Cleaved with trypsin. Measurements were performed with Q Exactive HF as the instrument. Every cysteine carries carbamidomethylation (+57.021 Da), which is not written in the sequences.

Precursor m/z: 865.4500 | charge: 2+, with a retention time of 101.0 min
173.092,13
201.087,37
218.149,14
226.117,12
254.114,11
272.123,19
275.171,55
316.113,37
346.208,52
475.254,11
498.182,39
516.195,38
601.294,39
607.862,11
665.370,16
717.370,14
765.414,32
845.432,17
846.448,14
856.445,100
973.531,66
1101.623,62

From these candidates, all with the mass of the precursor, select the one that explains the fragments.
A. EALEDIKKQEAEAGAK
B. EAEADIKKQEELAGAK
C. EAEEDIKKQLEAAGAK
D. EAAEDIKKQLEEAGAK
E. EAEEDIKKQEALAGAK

Candidate D: EAAEDIKKQLEEAGAK.

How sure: almost certain, 99%
Ions assigned: 856.445 precursor-H2O^2+, 973.531 y9, 1101.623 y10, 275.171 y3, 346.208 y4, 498.182 b5-H2O, 516.195 b5, 316.113 internal AED, 201.087 b2, 765.414 y14^2+, 272.123 b3, 845.432 y8, 665.370 y12^2+, 717.370 y7, 218.149 y2, 173.092 a2, 254.114 b3-H2O, 475.254 y5, 607.862 y11^2+